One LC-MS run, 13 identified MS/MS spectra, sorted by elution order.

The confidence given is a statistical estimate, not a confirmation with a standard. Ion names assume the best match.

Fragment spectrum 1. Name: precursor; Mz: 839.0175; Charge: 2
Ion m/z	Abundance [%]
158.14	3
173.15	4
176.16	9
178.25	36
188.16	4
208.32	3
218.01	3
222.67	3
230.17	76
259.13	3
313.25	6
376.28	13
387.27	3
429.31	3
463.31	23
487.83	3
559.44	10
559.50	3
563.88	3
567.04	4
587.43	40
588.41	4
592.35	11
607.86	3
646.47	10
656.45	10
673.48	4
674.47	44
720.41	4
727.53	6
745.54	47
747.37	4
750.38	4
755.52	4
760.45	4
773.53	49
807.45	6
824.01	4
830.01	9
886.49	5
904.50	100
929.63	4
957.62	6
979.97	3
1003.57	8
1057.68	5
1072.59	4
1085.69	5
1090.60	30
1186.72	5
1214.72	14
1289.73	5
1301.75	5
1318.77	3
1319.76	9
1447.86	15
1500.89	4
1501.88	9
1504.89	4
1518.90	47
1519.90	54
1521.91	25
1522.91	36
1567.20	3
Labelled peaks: 376.28 = y1+; 463.31 = y2+; 592.35 = y3+; 720.41 = y4+; 807.45 = y5+; 904.50 = y6+; 1003.57 = y7+; 1090.60 = y8+; 587.43 = b1+; 674.47 = b2+; 773.53 = b3+; 957.62 = b5+; 1085.69 = b6+; 1214.72 = b7+; 607.86 = b7++; 1301.75 = b8+; 886.49 = y6-H2O+; 1072.59 = y8-H2O+; 656.45 = b2-H2O+; 755.52 = b3-H2O+; 559.44 = a1+; 646.47 = a2+; 745.54 = a3+; 929.63 = a5+; 1186.72 = a7+; 830.01 = p-H2O++; 230.17 = intact tag
Match: [+229.1629]-K[+229.1629]SVPSQESK[+229.1629] (prob. 0.99)
Mods: a TMT 6/10/11-plex tag on the N-terminus, a TMT 6/10/11-plex tag on K1 and a TMT 6/10/11-plex tag on K9 | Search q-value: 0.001 | Species: Desulfitobacterium hafniense

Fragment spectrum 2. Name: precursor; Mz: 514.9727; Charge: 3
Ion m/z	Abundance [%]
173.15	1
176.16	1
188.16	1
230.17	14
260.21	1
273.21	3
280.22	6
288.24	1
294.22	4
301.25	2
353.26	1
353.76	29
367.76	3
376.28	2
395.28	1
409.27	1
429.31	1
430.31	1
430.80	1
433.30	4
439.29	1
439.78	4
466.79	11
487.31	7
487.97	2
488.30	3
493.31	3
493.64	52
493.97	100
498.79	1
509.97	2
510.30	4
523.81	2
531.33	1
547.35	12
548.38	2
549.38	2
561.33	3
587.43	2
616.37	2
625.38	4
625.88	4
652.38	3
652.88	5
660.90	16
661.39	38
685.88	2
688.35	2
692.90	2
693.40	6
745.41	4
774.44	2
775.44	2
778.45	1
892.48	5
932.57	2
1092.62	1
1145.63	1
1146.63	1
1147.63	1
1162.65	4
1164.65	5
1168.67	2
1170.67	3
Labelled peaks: 376.28 = y1+; 433.30 = y2+; 547.35 = y3+; 587.43 = b1+; 294.22 = b1++; 367.76 = b2++; 498.79 = b4++; 745.41 = y5-CH4SO+; 892.48 = y6-CH4SO+; 932.57 = b4-CH4SO+; 493.64 = p-CH4SO+++; 230.17 = intact tag
Match: [+229.1629]-K[+229.1629]FM[+15.9949]DNGK[+229.1629] (prob. 0.90)
Mods: a TMT 6/10/11-plex tag on the N-terminus, a TMT 6/10/11-plex tag on K1, oxidation on M3 and a TMT 6/10/11-plex tag on K7 | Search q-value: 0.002 | Species: Desulfitobacterium hafniense

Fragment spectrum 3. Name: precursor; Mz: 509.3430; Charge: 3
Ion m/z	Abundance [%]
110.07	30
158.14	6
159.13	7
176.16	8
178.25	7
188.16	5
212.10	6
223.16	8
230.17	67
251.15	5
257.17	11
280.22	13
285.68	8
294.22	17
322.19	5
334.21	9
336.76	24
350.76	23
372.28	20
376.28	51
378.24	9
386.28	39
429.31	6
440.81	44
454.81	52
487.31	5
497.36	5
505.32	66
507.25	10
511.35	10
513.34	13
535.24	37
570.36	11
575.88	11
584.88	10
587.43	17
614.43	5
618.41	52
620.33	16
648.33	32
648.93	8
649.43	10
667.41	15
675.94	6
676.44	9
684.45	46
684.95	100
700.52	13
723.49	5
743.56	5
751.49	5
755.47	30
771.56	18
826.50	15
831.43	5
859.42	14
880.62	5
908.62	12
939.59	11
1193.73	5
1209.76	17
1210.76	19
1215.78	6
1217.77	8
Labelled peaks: 376.28 = y1+; 505.32 = y2+; 618.41 = y3+; 755.47 = y4+; 378.24 = y4++; 826.50 = y5+; 939.59 = y6+; 587.43 = b1+; 294.22 = b1++; 700.52 = b2+; 350.76 = b2++; 771.56 = b3+; 386.28 = b3++; 908.62 = b4+; 454.81 = b4++; 511.35 = b5++; 575.88 = b6++; 487.31 = y2-H2O+; 743.56 = a3+; 880.62 = a4+; 223.16 = internal HI-CO; 251.15 = internal HI; 322.19 = internal LAH; 110.07 = H immonium; 230.17 = intact tag
Match: [+229.1629]-K[+229.1629]LAHIEK[+229.1629] (prob. 0.99)
Mods: a TMT 6/10/11-plex tag on the N-terminus, a TMT 6/10/11-plex tag on K1 and a TMT 6/10/11-plex tag on K7 | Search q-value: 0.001 | Species: Desulfitobacterium hafniense

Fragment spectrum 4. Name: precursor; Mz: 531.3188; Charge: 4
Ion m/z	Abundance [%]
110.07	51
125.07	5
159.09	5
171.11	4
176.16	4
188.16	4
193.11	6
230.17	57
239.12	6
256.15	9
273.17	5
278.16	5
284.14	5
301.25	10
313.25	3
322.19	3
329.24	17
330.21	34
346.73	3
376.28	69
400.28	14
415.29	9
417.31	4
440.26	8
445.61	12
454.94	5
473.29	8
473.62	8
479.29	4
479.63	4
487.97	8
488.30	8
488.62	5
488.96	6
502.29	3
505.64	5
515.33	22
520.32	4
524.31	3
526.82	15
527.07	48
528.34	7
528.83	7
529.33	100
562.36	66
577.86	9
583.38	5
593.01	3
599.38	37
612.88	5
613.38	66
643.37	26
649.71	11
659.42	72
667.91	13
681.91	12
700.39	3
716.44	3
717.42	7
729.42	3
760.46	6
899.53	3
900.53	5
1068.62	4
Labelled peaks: 376.28 = y1+; 562.36 = y2+; 659.42 = y3+; 330.21 = y3++; 760.46 = y4+; 329.24 = b1+; 400.28 = b2+; 528.34 = b3+; 643.37 = b4+; 700.39 = b5+; 529.33 = b6++; 577.86 = b7++; 613.38 = b8++; 681.91 = b9++; 454.94 = b9+++; 488.62 = b10+++; 273.17 = y2-NH3++; 440.26 = y5-H2O++; 524.31 = y7-H2O++; 520.32 = b6-H2O++; 301.25 = a1+; 526.82 = p-H2O++++; 527.07 = p-NH3++++; 239.12 = internal HT; 256.15 = internal PW-CO; 284.14 = internal PW; 415.29 = internal GK[+229.1629]; 583.38 = internal GK[+229.1629]PA; 110.07 = H immonium; 159.09 = W immonium; 230.17 = intact tag; 488.96 = b10+++ isotope
Match: [+229.1629]-VAQDGK[+229.1629]PAHTPWK[+229.1629] (prob. 0.99)
Mods: a TMT 6/10/11-plex tag on the N-terminus, a TMT 6/10/11-plex tag on K6 and a TMT 6/10/11-plex tag on K13 | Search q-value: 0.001 | Species: Desulfitobacterium hafniense

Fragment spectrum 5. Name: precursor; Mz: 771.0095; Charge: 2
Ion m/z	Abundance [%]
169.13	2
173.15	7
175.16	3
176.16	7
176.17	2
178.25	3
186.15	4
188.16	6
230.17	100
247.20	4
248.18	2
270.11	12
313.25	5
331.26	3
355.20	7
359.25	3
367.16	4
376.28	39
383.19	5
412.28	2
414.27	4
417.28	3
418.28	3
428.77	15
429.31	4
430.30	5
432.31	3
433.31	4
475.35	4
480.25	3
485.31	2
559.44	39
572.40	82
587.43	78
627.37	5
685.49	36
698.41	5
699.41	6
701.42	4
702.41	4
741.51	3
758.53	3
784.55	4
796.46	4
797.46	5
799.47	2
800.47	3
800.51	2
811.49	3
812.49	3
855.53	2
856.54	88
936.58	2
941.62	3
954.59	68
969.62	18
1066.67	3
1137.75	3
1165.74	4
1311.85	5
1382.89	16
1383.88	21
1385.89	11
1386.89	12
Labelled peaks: 376.28 = y1+; 475.35 = y2+; 572.40 = y3+; 685.49 = y4+; 800.51 = y5+; 954.59 = y7+; 587.43 = b1+; 741.51 = b3+; 856.54 = b4+; 428.77 = b4++; 969.62 = b5+; 485.31 = b5++; 1066.67 = b6+; 1165.74 = b7+; 359.25 = y1-NH3+; 936.58 = y7-H2O+; 559.44 = a1+; 941.62 = a5+; 1137.75 = a7+; 270.11 = internal PGD; 383.19 = internal PGDI; 480.25 = internal PGDIP; 230.17 = intact tag
Match: [+229.1629]-K[+229.1629]PGDIPVK[+229.1629] (prob. 0.99)
Mods: a TMT 6/10/11-plex tag on the N-terminus, a TMT 6/10/11-plex tag on K1 and a TMT 6/10/11-plex tag on K8 | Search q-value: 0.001 | Species: Desulfitobacterium hafniense

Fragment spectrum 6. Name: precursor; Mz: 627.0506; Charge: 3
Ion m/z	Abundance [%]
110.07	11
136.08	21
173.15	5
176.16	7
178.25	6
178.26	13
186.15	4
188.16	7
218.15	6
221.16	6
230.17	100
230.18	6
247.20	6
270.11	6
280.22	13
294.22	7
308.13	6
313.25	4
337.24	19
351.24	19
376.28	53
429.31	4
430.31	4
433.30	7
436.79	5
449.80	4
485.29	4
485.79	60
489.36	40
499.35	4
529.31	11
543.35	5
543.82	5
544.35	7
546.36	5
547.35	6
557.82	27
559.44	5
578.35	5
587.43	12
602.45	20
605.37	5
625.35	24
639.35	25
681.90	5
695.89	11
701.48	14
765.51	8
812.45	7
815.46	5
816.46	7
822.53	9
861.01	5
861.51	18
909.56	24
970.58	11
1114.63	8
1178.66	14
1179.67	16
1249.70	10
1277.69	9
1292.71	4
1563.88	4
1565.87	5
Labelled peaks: 376.28 = y1+; 489.36 = y2+; 602.45 = y3+; 765.51 = y4+; 822.53 = y5+; 909.56 = y6+; 1178.66 = y9+; 1292.71 = y10+; 587.43 = b1+; 294.22 = b1++; 701.48 = b2+; 351.24 = b2++; 970.58 = b5+; 485.79 = b5++; 529.31 = b6++; 1114.63 = b7+; 557.82 = b7++; 1277.69 = b8+; 639.35 = b8++; 695.89 = b9++; 559.44 = a1+; 1249.70 = a8+; 270.11 = internal PGD; 308.13 = internal SGY; 136.08 = Y immonium; 230.17 = intact tag; 1179.67 = y9+ isotope
Match: [+229.1629]-K[+229.1629]NPGDSGYLIK[+229.1629] (prob. 0.99)
Mods: a TMT 6/10/11-plex tag on the N-terminus, a TMT 6/10/11-plex tag on K1 and a TMT 6/10/11-plex tag on K11 | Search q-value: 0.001 | Species: Desulfitobacterium hafniense

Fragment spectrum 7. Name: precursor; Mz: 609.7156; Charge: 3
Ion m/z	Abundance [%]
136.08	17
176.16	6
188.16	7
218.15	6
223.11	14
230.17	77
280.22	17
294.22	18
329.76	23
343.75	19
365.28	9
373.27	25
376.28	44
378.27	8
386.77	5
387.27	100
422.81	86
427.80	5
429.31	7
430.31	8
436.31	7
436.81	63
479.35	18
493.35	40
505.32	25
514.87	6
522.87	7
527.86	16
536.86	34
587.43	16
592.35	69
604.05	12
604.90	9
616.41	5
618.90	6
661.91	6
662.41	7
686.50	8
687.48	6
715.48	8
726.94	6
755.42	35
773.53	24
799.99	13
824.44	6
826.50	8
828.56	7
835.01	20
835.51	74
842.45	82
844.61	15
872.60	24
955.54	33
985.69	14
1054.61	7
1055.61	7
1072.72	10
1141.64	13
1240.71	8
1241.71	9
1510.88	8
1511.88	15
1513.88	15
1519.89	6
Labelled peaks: 376.28 = y1+; 505.32 = y2+; 592.35 = y3+; 755.42 = y4+; 842.45 = y5+; 955.54 = y6+; 1054.61 = y7+; 1141.64 = y8+; 1240.71 = y9+; 587.43 = b1+; 294.22 = b1++; 686.50 = b2+; 343.75 = b2++; 773.53 = b3+; 387.27 = b3++; 872.60 = b4+; 436.81 = b4++; 985.69 = b5+; 493.35 = b5++; 1072.72 = b6+; 536.86 = b6++; 661.91 = b8++; 824.44 = y5-H2O+; 378.27 = b3-H2O++; 427.80 = b4-H2O++; 527.86 = b6-H2O++; 844.61 = a4+; 604.05 = p-NH3+++; 136.08 = Y immonium; 230.17 = intact tag; 662.41 = b8++ isotope; 1055.61 = y7+ isotope; 1241.71 = y9+ isotope
Match: [+229.1629]-K[+229.1629]VSVISYSEK[+229.1629] (prob. 0.99)
Mods: a TMT 6/10/11-plex tag on the N-terminus, a TMT 6/10/11-plex tag on K1 and a TMT 6/10/11-plex tag on K10 | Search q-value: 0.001 | Species: Desulfitobacterium hafniense

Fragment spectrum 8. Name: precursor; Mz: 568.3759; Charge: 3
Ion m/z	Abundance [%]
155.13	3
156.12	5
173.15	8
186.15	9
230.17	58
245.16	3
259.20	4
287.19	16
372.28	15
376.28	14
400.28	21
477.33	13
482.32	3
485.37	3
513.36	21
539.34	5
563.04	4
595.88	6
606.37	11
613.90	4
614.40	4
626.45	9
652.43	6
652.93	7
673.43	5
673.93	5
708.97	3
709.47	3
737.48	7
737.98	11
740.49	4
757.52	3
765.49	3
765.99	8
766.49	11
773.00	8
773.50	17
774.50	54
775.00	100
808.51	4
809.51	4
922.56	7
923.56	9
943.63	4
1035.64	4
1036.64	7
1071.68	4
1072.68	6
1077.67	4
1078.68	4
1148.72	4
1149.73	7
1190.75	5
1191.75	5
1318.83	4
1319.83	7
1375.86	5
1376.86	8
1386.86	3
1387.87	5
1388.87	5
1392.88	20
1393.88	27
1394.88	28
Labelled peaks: 376.28 = y1+; 477.33 = y2+; 606.37 = y3+; 482.32 = y4++; 1077.67 = y5+; 539.34 = y5++; 1190.75 = y6+; 595.88 = y6++; 652.43 = y7++; 708.97 = y8++; 287.19 = b1+; 400.28 = b2+; 513.36 = b3+; 626.45 = b4+; 740.49 = b5+; 613.90 = b7++; 259.20 = a1+; 372.28 = a2+; 485.37 = a3+; 230.17 = intact tag; 614.40 = b7++ isotope; 652.93 = y7++ isotope; 709.47 = y8++ isotope; 1078.68 = y5+ isotope; 1191.75 = y6+ isotope
Match: [+229.1629]-GILINK[+229.1629]ETK[+229.1629] (prob. 0.99)
Mods: a TMT 6/10/11-plex tag on the N-terminus, a TMT 6/10/11-plex tag on K6 and a TMT 6/10/11-plex tag on K9 | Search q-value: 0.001 | Species: Desulfitobacterium hafniense

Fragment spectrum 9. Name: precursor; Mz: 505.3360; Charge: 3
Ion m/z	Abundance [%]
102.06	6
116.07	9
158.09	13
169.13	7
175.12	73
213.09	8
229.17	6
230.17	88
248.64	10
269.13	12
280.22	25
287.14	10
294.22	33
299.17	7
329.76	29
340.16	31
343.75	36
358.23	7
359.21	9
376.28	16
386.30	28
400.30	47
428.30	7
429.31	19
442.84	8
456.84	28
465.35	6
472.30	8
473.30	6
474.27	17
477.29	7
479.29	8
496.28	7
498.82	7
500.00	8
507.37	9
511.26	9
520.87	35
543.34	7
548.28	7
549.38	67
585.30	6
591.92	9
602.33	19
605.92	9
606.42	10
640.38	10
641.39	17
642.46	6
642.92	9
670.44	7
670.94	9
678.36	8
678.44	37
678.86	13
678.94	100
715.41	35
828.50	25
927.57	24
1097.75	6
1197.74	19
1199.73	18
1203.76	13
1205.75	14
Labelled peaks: 175.12 = y1+; 474.27 = y4+; 602.33 = y5+; 715.41 = y6+; 828.50 = y7+; 927.57 = y8+; 294.22 = b1++; 343.75 = b2++; 400.30 = b3++; 456.84 = b4++; 520.87 = b5++; 1097.75 = b6+; 549.38 = b6++; 605.92 = b7++; 670.44 = b8++; 158.09 = y1-NH3+; 287.14 = y2-NH3+; 585.30 = y5-NH3+; 299.17 = internal LQG; 102.06 = E immonium; 230.17 = intact tag; 606.42 = b7++ isotope; 670.94 = b8++ isotope
Match: [+229.1629]-K[+229.1629]VILQGIER (prob. 0.99)
Mods: a TMT 6/10/11-plex tag on the N-terminus and a TMT 6/10/11-plex tag on K1 | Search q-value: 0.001 | Species: Desulfitobacterium hafniense

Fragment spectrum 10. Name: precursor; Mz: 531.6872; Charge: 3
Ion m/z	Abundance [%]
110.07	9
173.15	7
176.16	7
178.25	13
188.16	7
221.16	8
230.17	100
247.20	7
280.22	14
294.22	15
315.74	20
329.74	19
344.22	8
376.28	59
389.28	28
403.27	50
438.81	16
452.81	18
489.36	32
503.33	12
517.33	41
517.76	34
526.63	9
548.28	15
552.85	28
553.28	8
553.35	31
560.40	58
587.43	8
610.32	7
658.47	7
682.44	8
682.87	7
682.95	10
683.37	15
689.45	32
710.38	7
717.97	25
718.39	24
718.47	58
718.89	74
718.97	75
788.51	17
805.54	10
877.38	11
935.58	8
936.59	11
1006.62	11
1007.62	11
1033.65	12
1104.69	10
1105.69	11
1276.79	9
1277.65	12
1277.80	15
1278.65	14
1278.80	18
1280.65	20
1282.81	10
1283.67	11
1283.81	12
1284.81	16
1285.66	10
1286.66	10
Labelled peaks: 376.28 = y1+; 489.36 = y2+; 560.40 = y3+; 689.45 = y4+; 788.51 = y5+; 935.58 = y6+; 1006.62 = y7+; 587.43 = b1+; 294.22 = b1++; 658.47 = b2+; 329.74 = b2++; 805.54 = b3+; 403.27 = b3++; 452.81 = b4++; 1033.65 = b5+; 517.33 = b5++; 1104.69 = b6+; 552.85 = b6++; 230.17 = intact tag; 553.35 = b6++ isotope; 1007.62 = y7+ isotope; 1105.69 = b6+ isotope
Match: [+229.1629]-K[+229.1629]AFVEALK[+229.1629] (prob. 0.99)
Mods: a TMT 6/10/11-plex tag on the N-terminus, a TMT 6/10/11-plex tag on K1 and a TMT 6/10/11-plex tag on K8 | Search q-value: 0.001 | Species: Desulfitobacterium hafniense

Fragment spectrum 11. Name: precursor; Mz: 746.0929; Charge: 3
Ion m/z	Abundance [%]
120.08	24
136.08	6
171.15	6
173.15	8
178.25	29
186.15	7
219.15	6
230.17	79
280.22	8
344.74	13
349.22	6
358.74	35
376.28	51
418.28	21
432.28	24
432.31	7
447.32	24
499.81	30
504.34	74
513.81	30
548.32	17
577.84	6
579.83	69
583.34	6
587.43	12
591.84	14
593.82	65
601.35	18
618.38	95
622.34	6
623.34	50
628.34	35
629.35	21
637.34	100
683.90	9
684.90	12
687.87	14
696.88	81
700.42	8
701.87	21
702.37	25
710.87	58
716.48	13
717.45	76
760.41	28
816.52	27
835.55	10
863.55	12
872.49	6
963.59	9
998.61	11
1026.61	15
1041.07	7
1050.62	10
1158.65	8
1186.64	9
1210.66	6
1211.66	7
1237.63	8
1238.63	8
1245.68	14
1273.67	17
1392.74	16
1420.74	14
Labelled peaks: 376.28 = y1+; 447.32 = y2+; 504.34 = y3+; 618.38 = y4+; 717.45 = y5+; 816.52 = y6+; 963.59 = y7+; 1050.62 = y8+; 1210.66 = y9+; 587.43 = b1+; 716.48 = b2+; 358.74 = b2++; 863.55 = b3+; 432.28 = b3++; 1026.61 = b4+; 513.81 = b4++; 1186.64 = b5+; 593.82 = b5++; 1273.67 = b6+; 637.34 = b6++; 1420.74 = b7+; 710.87 = b7++; 760.41 = b8++; 601.35 = y4-NH3+; 700.42 = y5-NH3+; 628.34 = b6-H2O++; 701.87 = b7-H2O++; 835.55 = a3+; 998.61 = a4+; 1158.65 = a5+; 1245.68 = a6+; 1392.74 = a7+; 120.08 = F immonium; 136.08 = Y immonium; 230.17 = intact tag; 702.37 = b7-H2O++ isotope; 1211.66 = y9+ isotope
Match: [+229.1629]-K[+229.1629]EFYC[+57.0215]SFVVNGAK[+229.1629] (prob. 0.99)
Mods: a TMT 6/10/11-plex tag on the N-terminus, a TMT 6/10/11-plex tag on K1, carbamidomethylation on C5 and a TMT 6/10/11-plex tag on K13 | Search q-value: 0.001 | Species: Desulfitobacterium hafniense

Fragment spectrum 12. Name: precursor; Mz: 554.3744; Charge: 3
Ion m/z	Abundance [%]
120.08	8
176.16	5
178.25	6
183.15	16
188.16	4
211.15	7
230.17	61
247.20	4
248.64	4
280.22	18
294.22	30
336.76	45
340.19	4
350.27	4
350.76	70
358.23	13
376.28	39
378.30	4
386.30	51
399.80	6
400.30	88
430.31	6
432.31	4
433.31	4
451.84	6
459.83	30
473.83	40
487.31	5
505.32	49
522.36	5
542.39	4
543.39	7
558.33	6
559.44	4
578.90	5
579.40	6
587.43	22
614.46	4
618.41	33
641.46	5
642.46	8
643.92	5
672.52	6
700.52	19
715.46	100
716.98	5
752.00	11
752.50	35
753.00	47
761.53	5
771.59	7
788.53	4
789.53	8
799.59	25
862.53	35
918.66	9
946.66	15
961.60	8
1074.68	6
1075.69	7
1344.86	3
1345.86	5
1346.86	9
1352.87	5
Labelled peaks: 376.28 = y1+; 505.32 = y2+; 618.41 = y3+; 715.46 = y4+; 358.23 = y4++; 862.53 = y5+; 961.60 = y6+; 1074.68 = y7+; 587.43 = b1+; 294.22 = b1++; 700.52 = b2+; 350.76 = b2++; 799.59 = b3+; 400.30 = b3++; 946.66 = b4+; 473.83 = b4++; 522.36 = b5++; 578.90 = b6++; 487.31 = y2-H2O+; 559.44 = a1+; 672.52 = a2+; 771.59 = a3+; 918.66 = a4+; 183.15 = internal PL-CO; 211.15 = internal PL; 340.19 = internal PLE; 120.08 = F immonium; 230.17 = intact tag; 579.40 = b6++ isotope; 1075.69 = y7+ isotope
Match: [+229.1629]-K[+229.1629]LVFPLEK[+229.1629] (prob. 0.99)
Mods: a TMT 6/10/11-plex tag on the N-terminus, a TMT 6/10/11-plex tag on K1 and a TMT 6/10/11-plex tag on K8 | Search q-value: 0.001 | Species: Desulfitobacterium hafniense

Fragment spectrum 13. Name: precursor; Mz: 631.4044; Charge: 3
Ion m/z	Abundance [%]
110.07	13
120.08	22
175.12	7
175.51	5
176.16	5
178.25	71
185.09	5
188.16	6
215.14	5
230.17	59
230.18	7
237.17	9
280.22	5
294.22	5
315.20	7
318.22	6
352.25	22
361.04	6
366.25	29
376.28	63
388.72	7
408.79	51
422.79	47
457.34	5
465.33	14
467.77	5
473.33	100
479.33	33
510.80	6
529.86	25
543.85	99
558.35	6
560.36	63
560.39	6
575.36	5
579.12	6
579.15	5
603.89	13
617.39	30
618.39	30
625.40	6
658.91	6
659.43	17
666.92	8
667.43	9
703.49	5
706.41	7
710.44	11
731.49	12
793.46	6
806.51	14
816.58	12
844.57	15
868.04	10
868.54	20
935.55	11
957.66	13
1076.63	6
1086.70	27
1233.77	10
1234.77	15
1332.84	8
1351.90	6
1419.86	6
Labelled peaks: 376.28 = y1+; 473.33 = y2+; 237.17 = y2++; 560.36 = y3+; 659.43 = y4+; 806.51 = y5+; 935.55 = y6+; 294.22 = b1++; 731.49 = b3+; 366.25 = b3++; 844.57 = b4+; 422.79 = b4++; 957.66 = b5+; 479.33 = b5++; 1086.70 = b6+; 543.85 = b6++; 1233.77 = b7+; 617.39 = b7++; 1332.84 = b8+; 666.92 = b8++; 710.44 = b9++; 703.49 = a3+; 816.58 = a4+; 625.40 = p-H2O+++; 185.09 = internal SP; 120.08 = F immonium; 230.17 = intact tag; 667.43 = b8++ isotope; 1234.77 = b7+ isotope
Match: [+229.1629]-K[+229.1629]GSILEFVSPK[+229.1629] (prob. 0.99)
Mods: a TMT 6/10/11-plex tag on the N-terminus, a TMT 6/10/11-plex tag on K1 and a TMT 6/10/11-plex tag on K11 | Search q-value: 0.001 | Species: Desulfitobacterium hafniense

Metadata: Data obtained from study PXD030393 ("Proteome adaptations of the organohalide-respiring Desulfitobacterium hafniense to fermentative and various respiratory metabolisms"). The sample originates from Desulfitobacterium hafniense DCB-2. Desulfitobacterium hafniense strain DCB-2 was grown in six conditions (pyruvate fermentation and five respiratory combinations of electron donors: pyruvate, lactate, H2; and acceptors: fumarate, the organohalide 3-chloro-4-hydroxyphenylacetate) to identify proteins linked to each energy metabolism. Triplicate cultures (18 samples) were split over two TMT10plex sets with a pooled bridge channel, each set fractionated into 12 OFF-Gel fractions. Recorded for this sample: strain: DCB-2; material: cells; extract: OFF-Gel peptide fraction; fraction: 11. Proteins were digested with trypsin. Peptides were fragmented with HCD and the spectra were recorded on Orbitrap Fusion Lumos.